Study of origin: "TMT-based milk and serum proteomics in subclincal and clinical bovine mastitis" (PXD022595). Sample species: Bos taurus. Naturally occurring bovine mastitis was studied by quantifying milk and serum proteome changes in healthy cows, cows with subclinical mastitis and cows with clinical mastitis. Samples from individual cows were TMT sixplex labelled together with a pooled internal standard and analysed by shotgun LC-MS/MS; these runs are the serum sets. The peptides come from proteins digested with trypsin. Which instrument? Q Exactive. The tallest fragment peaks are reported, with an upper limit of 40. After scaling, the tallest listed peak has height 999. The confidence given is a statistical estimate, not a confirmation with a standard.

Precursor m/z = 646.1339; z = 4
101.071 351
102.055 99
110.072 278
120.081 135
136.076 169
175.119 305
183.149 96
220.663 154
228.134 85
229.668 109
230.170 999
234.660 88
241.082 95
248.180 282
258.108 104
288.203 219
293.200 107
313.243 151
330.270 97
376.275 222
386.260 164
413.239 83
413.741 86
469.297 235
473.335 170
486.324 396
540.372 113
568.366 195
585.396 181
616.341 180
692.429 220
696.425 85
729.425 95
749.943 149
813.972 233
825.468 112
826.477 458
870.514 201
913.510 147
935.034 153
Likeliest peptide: QK(tmt)VQELQDK(tmt)LSPLAQELR
Conf.: very high, 99%
Mods: a TMT 6/10/11-plex tag on K2 and a TMT 6/10/11-plex tag on K9
Molecular formula: C108[13C]8H199N29[15N]2O34
Calculated monoisotopic mass: 2580.5005 Da
Explained intensity: 71%
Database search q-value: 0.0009
Taxon: Bos taurus
Residues whose order the peaks leave open: Q1-K2, K9-L10, A14-E16
Peak annotations: 101.071 a(1)+, 102.055 imm E, 175.119 y(1)+, 228.134 VQ internal, 230.170 intact tag, 234.660 b(2)-H2O++, 258.108 QE internal, 288.203 y(2)+, 293.200 b(3)++, 413.239 b(5)-NH3++, 413.741 y(7)++, 469.297 b(2)-NH3+, 486.324 b(2)+, 568.366 b(3)-NH3+, 585.396 b(3)+, 616.341 y(5)+, 692.429 y(10)++, 696.425 b(4)-NH3+, 729.425 y(6)+, 749.943 y(11)++, 813.972 y(12)++, 825.468 b(5)-NH3+, 826.477 y(7)+, 870.514 y(13)++, 913.510 y(8)+, 935.034 y(14)++